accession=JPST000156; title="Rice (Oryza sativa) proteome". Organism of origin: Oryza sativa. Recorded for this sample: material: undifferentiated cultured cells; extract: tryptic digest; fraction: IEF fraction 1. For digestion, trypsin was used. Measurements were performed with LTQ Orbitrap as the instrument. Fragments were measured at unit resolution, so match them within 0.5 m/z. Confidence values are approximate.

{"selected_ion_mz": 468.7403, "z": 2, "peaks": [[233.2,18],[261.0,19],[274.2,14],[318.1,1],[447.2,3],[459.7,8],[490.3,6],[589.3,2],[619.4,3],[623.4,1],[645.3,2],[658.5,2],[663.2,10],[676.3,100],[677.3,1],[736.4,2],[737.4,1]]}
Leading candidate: FIGETDVR, 0.99
PTMs: none | Molecular formula: C41H65N11O14 | Theoretical neutral mass: 935.4712 Da | Share of listed intensity explained: 96% | Observed mass: 935.466 Da
Ions assigned: a(2) = 233.2 | b(2) = 261.0 | y(2) = 274.2 | b(3) = 318.1 | b(4) = 447.2 | p-18^2 = 459.7 | y(4) = 490.3 | y(5) = 619.4 | b(6)-18 = 645.3 | b(6) = 663.2 | y(6) = 676.3 | y(6) M+1 = 677.3